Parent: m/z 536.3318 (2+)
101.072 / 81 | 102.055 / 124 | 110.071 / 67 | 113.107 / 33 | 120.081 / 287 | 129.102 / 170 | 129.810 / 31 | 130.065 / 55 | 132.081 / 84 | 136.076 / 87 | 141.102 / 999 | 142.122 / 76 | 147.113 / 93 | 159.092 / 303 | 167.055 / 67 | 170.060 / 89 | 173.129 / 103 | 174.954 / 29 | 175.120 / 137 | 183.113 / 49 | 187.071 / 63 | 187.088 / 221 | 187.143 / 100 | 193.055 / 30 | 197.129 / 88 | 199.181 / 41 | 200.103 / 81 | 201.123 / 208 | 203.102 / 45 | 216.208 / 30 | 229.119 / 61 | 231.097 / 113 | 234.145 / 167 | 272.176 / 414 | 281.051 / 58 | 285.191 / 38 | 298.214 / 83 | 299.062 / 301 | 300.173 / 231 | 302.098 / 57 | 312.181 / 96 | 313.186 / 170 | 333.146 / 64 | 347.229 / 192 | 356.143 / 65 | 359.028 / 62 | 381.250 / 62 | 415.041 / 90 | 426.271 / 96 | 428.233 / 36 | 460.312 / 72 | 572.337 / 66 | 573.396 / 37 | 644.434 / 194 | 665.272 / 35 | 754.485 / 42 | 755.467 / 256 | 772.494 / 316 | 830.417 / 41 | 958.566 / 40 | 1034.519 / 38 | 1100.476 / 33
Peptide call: LWQALILSK
Estimated probability: 0.99
Also possible: none
Mods: none
Monoisotopic mass: 1070.6488 Da
Explained intensity: 40%
Backbone bonds with an ion: 8 of 8
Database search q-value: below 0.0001
Protein's organism: Bacillus subtilis
Order taken from the database: none
Marked peaks:
272.176: a2
772.494: y7
159.092: imm(W)
755.467: y7-NH3
300.173: b2
644.434: y6
347.229: y3
129.102: y1-H2O
313.186: int(QAL)
234.145: y2
426.271: int(QALI)
147.113: y1
298.214: int(ALI)
101.072: imm(Q)
460.312: y4
754.485: y7-H2O
958.566: y8
573.396: y5
428.233: b3

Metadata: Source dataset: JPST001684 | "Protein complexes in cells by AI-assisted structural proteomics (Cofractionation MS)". Derived from Bacillus subtilis subsp. subtilis str. 168. Experimental condition: strain: 168. The sample was digested using trypsin. Acquired on Q Exactive.